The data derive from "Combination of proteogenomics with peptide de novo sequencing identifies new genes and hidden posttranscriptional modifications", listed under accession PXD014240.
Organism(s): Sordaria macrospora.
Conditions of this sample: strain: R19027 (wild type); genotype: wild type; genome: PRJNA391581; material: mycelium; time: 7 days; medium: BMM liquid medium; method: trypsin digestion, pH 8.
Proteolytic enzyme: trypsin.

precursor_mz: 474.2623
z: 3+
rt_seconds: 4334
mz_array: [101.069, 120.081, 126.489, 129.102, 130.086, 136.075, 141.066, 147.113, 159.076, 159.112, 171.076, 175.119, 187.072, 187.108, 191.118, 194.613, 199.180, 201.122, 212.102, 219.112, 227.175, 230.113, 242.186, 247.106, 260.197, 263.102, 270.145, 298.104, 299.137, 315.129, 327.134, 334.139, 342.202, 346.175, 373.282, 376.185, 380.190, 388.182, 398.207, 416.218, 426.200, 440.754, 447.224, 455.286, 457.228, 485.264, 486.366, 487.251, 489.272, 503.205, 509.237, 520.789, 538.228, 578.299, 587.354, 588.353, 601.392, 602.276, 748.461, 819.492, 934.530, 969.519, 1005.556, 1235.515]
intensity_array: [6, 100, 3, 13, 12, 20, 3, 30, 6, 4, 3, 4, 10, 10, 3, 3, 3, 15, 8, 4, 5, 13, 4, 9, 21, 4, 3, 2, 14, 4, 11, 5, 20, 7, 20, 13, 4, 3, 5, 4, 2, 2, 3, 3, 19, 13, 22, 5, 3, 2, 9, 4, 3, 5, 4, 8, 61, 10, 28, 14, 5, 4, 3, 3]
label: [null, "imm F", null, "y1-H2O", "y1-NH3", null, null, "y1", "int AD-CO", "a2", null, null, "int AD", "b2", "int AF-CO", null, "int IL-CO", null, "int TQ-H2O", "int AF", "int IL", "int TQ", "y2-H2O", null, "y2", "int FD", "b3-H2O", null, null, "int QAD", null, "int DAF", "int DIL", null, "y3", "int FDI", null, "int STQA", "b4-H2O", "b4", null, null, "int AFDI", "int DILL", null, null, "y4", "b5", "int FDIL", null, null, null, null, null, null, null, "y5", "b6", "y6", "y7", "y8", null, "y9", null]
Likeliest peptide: VSTQADAFDILLK
Confidence: 0.99
Formula: C64H105N15O21
Monoisotopic mass: 1419.7609 Da
Intensity explained: 73%
Cleavages seen: 10 of 12
Protein match: Probable acetate kinase (SMACR_04303, A0A8S8ZY34)
Organism: Sordaria macrospora